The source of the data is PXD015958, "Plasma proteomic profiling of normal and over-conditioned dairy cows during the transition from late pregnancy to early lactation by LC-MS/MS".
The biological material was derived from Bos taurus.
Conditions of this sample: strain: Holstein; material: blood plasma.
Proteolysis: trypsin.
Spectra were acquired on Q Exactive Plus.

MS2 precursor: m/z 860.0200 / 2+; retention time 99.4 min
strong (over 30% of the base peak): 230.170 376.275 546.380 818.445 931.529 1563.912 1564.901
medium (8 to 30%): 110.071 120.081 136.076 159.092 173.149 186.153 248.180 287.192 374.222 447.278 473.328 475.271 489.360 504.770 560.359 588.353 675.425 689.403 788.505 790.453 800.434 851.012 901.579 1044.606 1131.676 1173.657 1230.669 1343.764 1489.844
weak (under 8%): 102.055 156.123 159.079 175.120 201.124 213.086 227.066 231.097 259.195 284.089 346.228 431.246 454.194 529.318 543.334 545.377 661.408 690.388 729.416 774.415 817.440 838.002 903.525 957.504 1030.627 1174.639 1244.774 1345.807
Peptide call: (+229.16)-GSTLTEILEGLK(+229.16)
Confidence in the match: very strong
Modified residues: a TMT 6/10/11-plex tag on the N-terminus and a TMT 6/10/11-plex tag on K12
Theoretical neutral mass: 1718.0231 Da
Bond coverage: 11 of 11
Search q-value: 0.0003
Measured neutral mass: 1718.025 Da
Peak identities: y1 at 376.275 | y2 at 489.360 | y3 at 546.380 | y4 at 675.425 | y5 at 788.505 | y6 at 901.579 | y7 at 1030.627 | y8 at 1131.676 | y9 at 1244.774 | y10 at 1345.807 | b1 at 287.192 | b2 at 374.222 | b3 at 475.271 | b4 at 588.353 | b5 at 689.403 | b6 at 818.445 | b7 at 931.529 | b8 at 1044.606 | b9 at 1173.657 | b10 at 1230.669 | b11 at 1343.764 | b6-H2O at 800.434 | a1 at 259.195 | a2 at 346.228 | a3 at 447.278 | a4 at 560.359 | a5 at 661.408 | a6 at 790.453 | precursor-H2O^2 at 851.012 | internal-TE-H2O at 213.086 | internal-TE at 231.097 | E immonium at 102.055 | tag ion at 230.170